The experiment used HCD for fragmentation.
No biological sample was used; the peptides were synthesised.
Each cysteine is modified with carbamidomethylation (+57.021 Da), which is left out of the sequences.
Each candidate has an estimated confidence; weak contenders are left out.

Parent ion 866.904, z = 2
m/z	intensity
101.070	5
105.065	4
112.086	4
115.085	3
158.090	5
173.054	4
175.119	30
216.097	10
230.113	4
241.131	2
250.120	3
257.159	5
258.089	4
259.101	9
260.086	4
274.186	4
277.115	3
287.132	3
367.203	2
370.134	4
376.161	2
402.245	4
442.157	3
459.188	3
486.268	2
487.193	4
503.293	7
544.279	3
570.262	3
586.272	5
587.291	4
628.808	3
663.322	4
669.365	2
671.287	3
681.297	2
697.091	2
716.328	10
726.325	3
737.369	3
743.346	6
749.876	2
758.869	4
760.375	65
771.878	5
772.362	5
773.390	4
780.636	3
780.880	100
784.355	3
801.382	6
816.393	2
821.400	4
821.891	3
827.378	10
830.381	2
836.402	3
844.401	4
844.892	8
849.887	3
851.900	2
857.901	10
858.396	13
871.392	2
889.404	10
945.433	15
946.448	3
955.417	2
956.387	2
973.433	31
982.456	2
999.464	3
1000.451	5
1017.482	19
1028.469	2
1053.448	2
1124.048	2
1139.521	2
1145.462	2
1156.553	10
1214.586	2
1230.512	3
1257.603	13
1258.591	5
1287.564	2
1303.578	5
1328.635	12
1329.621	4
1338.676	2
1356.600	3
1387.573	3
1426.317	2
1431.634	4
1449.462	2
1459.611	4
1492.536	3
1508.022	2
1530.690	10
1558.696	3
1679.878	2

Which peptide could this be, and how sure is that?
GDSQATRQEPCTQVR 99%

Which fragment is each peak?
  101.070 immonium Q
  112.086 immonium R-NH3
  158.090 y1-NH3
  173.054 b2
  175.119 y1
  216.097 internal SQ
  230.113 internal TQ
  257.159 y2-NH3
  258.089 internal PC
  260.086 b3
  274.186 y2
  287.132 internal SQA
  370.134 b4-H2O
  402.245 y3
  442.157 b5-NH3
  459.188 b5
  486.268 y4-NH3
  487.193 internal PCTQ
  503.293 y4
  587.291 y9++
  628.808 y10-H2O++
  663.322 y5
  716.328 b7
  737.369 y12++
  743.346 y6-NH3
  760.375 y6
  771.878 y13-H2O++
  772.362 y13-NH3++
  780.880 y13++
  816.393 a8
  827.378 b8-NH3
  844.401 b8
  857.901 precursor-H2O++
  858.396 precursor-NH3++
  871.392 y7-H2O
  889.404 y7
  945.433 a9
  955.417 b9-H2O
  973.433 b9
  999.464 y8-H2O
  1000.451 y8-NH3
  1017.482 y8
  1053.448 b10-NH3
  1156.553 y9-NH3
  1230.512 b11
  1257.603 y10-NH3
  1328.635 y11-NH3
  1431.634 a13
  1459.611 b13
  1530.690 a14
  1558.696 b14

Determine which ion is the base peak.
m/z 780.880 represents y13++, namely the last 13 residues (SQATRQEPCTQVR), charge 2+.